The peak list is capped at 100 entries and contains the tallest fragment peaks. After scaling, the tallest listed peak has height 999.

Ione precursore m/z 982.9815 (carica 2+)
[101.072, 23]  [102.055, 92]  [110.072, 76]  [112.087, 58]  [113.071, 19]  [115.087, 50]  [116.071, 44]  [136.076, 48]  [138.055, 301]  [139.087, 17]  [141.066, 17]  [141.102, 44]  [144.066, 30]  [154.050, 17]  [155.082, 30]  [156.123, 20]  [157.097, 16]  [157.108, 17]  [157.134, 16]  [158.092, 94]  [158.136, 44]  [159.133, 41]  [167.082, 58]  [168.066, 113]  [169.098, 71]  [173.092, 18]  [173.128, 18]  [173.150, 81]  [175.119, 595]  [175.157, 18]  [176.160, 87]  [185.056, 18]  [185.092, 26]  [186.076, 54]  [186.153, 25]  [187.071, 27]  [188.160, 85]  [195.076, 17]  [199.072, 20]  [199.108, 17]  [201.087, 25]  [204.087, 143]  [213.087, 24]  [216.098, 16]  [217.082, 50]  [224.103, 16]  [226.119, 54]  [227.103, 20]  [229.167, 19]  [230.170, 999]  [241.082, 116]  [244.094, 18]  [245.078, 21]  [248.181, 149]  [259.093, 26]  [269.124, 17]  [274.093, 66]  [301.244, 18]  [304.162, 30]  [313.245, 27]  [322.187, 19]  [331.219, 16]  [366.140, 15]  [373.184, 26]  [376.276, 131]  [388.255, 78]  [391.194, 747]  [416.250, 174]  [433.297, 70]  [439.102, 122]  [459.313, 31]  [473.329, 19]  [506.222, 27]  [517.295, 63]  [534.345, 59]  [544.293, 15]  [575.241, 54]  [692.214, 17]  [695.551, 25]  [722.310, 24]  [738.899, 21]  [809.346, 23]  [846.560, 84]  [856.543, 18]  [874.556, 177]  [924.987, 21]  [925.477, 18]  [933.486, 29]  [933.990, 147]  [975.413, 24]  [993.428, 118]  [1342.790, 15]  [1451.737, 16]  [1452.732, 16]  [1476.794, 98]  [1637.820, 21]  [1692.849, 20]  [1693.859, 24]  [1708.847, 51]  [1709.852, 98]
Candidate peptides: {"[TMT6plex]-WTK[TMT6plex]PSSFS[Phospho]DSER": "90%", "[TMT6plex]-WTK[TMT6plex]PSS[Phospho]FSDSER": "5%"}
Mods: a TMT 6/10/11-plex tag on the N-terminus, a TMT 6/10/11-plex tag on K3 and phosphorylation on S8
Formula: C78[13C]8H132N19[15N]2O29P
Calculated mass: 1963.9447 Da
From protein: LEM domain-containing protein 2 (LEMD2, Q8NC56)
Measured neutral mass: 1963.948 Da
Residues the ladder does not order: P4-S8
Fragment matches, assuming the first:
230.170 → tag ion
391.194 → y3
175.119 → y1
874.556 → b3
416.250 → b1
933.990 → prec-98(2+)
993.428 → y9-98
1476.794 → b9-98
158.092 → y1-17
102.055 → imm. E
846.560 → a3
388.255 → a1
517.295 → b2
112.087 → imm. R-17
575.241 → y5-98
304.162 → y2
506.222 → y4
373.184 → y3-18
722.310 → y6-98
809.346 → y7-98
738.899 → b9-98(2+)
856.543 → b3-18
157.108 → y1-18
1452.732 → y11-98 iso1
1451.737 → y11-98

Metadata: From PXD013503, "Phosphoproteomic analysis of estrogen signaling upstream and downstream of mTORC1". The analysed material came from Homo sapiens. The sample: strain: MCF-7; material: cells; mixed conditions: estrogen; estrogen plus rapamycin. Mass spectrometer: Q Exactive.